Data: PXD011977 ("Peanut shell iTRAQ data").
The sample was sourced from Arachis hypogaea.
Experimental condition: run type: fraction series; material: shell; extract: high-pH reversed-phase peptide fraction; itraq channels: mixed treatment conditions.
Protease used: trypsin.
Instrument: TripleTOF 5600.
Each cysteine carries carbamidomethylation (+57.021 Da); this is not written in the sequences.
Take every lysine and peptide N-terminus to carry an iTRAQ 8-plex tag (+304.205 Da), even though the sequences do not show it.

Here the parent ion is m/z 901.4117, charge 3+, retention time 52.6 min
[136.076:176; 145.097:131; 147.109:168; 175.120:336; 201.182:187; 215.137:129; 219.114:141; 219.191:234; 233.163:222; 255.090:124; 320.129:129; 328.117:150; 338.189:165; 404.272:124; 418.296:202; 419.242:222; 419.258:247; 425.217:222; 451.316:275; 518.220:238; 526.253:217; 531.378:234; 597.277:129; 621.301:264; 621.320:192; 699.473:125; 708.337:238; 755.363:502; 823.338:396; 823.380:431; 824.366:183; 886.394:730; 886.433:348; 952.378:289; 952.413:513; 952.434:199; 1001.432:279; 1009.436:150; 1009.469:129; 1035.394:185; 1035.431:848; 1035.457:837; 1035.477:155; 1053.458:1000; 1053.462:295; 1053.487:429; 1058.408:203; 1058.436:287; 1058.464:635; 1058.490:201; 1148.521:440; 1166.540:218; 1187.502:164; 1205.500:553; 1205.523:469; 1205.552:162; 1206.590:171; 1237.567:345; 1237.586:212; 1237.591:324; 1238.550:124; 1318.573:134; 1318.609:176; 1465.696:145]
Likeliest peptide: NSDSDETIAFLFGDMGTATSYR
Confidence: 99%
Mods: only the fixed ones
Molecular formula: C109[13C]7H176N29[15N]O42S
Share of listed intensity explained: 44%
Neutral mass: 2701.213 Da
Residues the ladder does not order: S2-D3, G16-A18, S20-Y21
Fragment annotation: 1035.457 b7-H2O, 886.394 y8, 1058.464 y10, 952.413 b6, 755.363 y7, 1205.523 y11, 1148.521 b8-H2O, 823.380 b5, 175.120 y1, 1053.462 b7, 1001.432 y9, 419.258 b1, 708.337 b4, 425.217 y3, 1166.540 b8, 526.253 y4, 1237.586 b9, 621.320 b3, 136.076 Imm-Y, 1318.609 y12, 1187.502 y11-H2O, 1465.696 y13, 219.114 internal AF, 215.137 internal TI